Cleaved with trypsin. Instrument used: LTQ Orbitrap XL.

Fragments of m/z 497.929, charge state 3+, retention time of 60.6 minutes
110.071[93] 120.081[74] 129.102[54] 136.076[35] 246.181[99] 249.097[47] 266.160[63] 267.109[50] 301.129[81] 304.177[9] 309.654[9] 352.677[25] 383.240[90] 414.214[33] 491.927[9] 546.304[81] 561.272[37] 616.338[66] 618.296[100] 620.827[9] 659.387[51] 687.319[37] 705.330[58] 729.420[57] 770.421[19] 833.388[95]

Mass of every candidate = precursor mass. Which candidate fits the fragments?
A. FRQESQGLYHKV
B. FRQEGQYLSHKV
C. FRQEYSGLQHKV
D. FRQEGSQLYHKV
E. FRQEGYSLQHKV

D (FRQEGSQLYHKV).

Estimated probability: 0.99
Fragment assignments:
  110.071 immonium H
  120.081 immonium F
  136.076 immonium Y
  246.181 y2
  266.160 int(HK)
  301.129 int(YH)
  304.177 b2
  309.654 b5(2+)
  383.240 y3
  414.214 int(LYH)
  491.927 precursor-H2O(3+)
  546.304 y4
  561.272 b4
  618.296 b5
  659.387 y5
  687.319 b6-H2O
  705.330 b6
  770.421 y6-NH3
  833.388 b7